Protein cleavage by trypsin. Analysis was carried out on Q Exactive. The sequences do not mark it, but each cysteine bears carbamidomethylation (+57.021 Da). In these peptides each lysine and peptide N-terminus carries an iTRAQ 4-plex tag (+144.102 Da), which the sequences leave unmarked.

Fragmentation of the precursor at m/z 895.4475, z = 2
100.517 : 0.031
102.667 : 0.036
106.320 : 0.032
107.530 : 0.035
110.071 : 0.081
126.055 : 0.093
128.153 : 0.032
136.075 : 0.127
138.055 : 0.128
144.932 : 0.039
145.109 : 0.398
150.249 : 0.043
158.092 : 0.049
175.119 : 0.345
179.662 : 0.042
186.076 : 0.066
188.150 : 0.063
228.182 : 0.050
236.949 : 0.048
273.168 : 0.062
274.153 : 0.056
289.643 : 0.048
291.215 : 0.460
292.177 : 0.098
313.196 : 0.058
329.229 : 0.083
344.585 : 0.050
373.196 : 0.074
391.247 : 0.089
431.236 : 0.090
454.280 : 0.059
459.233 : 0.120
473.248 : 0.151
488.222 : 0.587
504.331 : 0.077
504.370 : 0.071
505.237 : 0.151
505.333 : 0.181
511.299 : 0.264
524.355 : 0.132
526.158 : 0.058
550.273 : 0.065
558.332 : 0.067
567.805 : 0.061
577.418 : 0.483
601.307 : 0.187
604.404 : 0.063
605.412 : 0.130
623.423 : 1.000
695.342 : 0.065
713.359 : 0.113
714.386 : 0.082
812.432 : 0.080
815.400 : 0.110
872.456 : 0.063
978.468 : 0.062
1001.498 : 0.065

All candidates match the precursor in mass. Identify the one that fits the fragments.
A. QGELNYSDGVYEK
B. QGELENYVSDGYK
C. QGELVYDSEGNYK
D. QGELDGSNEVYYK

The answer is QGELENYVSDGYK, option B.

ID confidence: very strong, 99%
Annotation: {"y1": 291.215, "intact tag": 145.109, "y3": 511.299, "imm(Y)": 136.075, "b3": 459.233, "y5": 713.359, "b6": 815.400, "a3": 431.236, "y6": 812.432, "y5-H2O": 695.342, "b7": 978.468, "b1": 273.168, "y2": 454.280}